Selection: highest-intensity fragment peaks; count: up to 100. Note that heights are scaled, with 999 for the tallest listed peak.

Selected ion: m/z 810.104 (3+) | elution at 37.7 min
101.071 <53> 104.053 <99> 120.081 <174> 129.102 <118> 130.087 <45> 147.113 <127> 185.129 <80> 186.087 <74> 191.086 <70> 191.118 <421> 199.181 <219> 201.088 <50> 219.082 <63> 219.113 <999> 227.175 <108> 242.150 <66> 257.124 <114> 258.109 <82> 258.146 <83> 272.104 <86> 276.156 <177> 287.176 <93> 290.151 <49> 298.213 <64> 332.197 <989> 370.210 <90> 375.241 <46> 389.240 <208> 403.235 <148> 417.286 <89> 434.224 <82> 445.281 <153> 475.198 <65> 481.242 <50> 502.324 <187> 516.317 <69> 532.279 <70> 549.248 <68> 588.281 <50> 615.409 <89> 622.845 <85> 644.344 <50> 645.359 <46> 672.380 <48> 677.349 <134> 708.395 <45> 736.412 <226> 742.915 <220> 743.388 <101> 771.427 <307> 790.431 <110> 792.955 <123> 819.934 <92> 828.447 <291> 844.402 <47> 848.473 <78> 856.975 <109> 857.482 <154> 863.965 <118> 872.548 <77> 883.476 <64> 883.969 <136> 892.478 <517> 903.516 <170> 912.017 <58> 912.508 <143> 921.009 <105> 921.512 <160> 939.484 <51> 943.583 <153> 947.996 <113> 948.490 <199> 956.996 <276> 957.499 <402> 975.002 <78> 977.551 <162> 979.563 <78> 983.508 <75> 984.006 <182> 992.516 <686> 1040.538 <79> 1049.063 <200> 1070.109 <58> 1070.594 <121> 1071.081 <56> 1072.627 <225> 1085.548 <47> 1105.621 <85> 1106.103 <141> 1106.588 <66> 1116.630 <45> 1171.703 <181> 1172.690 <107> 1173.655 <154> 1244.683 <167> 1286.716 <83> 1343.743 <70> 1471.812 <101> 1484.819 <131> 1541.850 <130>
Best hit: MSAGQLQQIGAVAGNVLIKDEGTK
Confidence: 99%
Modifications: none | Chemical formula: C103H178N30O35S | Theoretical neutral mass: 2427.2792 Da | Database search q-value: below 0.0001 | Protein: Peptidase M48 Ste24p (Celly_0187, F0RGJ7) | Taxon: Cellulophaga lytica | Neutral mass: 2427.290 Da
What each peak is: Q immonium = 101.071 | M immonium = 104.053 | y(1)-H2O = 129.102 | y(1)-NH3 = 130.087 | y(1) = 147.113 | a(2) = 191.086 | b(2) = 219.082 | int IGA = 242.150 | int AGQ = 257.124 | b(3)-H2O = 272.104 | y(3)-H2O = 287.176 | int QLQ = 370.210 | y(4) = 434.224 | b(5) = 475.198 | y(5) = 549.248 | b(6) = 588.281 | y(12)^2 = 622.845 | y(13)^2 = 672.380 | y(6) = 677.349 | y(15)^2 = 736.412 | y(7) = 790.431 | y(16)^2 = 792.955 | b(8) = 844.402 | y(17)-NH3^2 = 848.473 | y(17)^2 = 856.975 | y(17)^2 isotope = 857.482 | y(8) = 903.516 | y(18)-H2O^2 = 912.017 | y(18)-NH3^2 = 912.508 | y(18)^2 = 921.009 | y(18)^2 isotope = 921.512 | b(9)-H2O = 939.484 | b(9) = 957.499 | y(19)^2 = 977.551 | y(21)^2 = 1070.109 | b(11) = 1085.548 | y(22)^2 = 1105.621 | y(10) = 1116.630 | y(11) = 1173.655 | y(12) = 1244.683 | y(13) = 1343.743 | y(15) = 1471.812
Likely also present: AFLIAEGANGPTDVEAEKILLEK/3 at m/z 810.10, with b(2) = 219.113 | y(2) = 276.156 | b(3) = 332.197 | y(3) = 389.240 | b(4) = 445.281 | y(4) = 502.324 | b(5) = 516.317 | y(5) = 615.409 | b(6) = 645.359 | y(7) = 872.548 | y(8) = 943.583 | y(9) = 1072.627 | y(11) = 1286.716 | y(13) = 1484.819 | y(14) = 1541.850

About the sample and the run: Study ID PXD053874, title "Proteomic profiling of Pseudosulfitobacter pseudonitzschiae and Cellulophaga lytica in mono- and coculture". The study covers Cellulophaga lytica and Pseudosulfitobacter pseudonitzschiae. Recorded for this sample: material: cells from agar colonies; medium: RMAR agar (1.2% agar). Proteolysis: trypsin. The measurements used Orbitrap Exploris 480 as the mass spectrometer and HCD for fragmentation.